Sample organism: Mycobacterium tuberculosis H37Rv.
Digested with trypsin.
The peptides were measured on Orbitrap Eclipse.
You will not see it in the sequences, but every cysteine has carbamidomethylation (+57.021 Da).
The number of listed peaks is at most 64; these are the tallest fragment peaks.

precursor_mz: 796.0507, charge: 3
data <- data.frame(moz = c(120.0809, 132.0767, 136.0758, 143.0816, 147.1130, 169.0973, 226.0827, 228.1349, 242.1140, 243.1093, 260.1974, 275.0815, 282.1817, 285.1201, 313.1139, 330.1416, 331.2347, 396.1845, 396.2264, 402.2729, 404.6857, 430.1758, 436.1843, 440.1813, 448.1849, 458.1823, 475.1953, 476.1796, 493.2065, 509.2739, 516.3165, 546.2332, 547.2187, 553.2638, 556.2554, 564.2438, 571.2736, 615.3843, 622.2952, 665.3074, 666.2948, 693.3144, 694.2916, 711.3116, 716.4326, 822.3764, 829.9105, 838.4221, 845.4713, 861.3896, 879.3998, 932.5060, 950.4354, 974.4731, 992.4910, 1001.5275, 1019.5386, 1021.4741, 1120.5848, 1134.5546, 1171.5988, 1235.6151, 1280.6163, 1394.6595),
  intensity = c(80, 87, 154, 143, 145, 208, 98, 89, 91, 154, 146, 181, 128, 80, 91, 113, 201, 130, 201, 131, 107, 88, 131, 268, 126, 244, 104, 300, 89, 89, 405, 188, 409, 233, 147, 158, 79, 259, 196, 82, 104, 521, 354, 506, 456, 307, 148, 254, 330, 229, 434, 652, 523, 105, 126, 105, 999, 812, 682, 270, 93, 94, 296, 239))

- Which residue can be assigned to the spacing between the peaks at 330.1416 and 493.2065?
  The distance between the peaks is 163.0649, which fits the residue mass of tyrosine (Y), 163.0633.

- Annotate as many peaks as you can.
  147.1130 is y1+, 260.1974 is y2+, 331.2347 is y3+, 402.2729 is y4+, 516.3165 is y5+, 615.3843 is y6+, 716.4326 is y7+, 845.4713 is y8+, 932.5060 is y9+, 1019.5386 is y10+, 1120.5848 is y11+, 1280.6163 is y12+, 1394.6595 is y13+, 838.4221 is y16++, 243.1093 is b2+, 330.1416 is b3+, 493.2065 is b4+, 564.2438 is b5+, 711.3116 is b6+, 879.3998 is b8+, 992.4910 is b9+, 1001.5275 is y10-H2O+, 829.9105 is y16-NH3++, 226.0827 is b2-NH3+, 313.1139 is b3-NH3+, 475.1953 is b4-H2O+, 476.1796 is b4-NH3+, 546.2332 is b5-H2O+, 547.2187 is b5-NH3+, 694.2916 is b6-NH3+, 861.3896 is b8-H2O+, 974.4731 is b9-H2O+, 143.0816 is int. AA, 169.0973 is int. PA, 228.1349 is int. IN, 275.0815 is int. NC, 282.1817 is int. PAI, 396.2264 is int. PAIN, 436.1843 is int. NSYA, 556.2554 is int. PAINC, 120.0809 is imm(F), 136.0758 is imm(Y)

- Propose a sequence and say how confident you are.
  QNSYAFPAINCTSSETVNAAIK [0.99]

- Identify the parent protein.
  Fructose-bisphosphate aldolase (fba, P9WQA3), residues 18 to 39.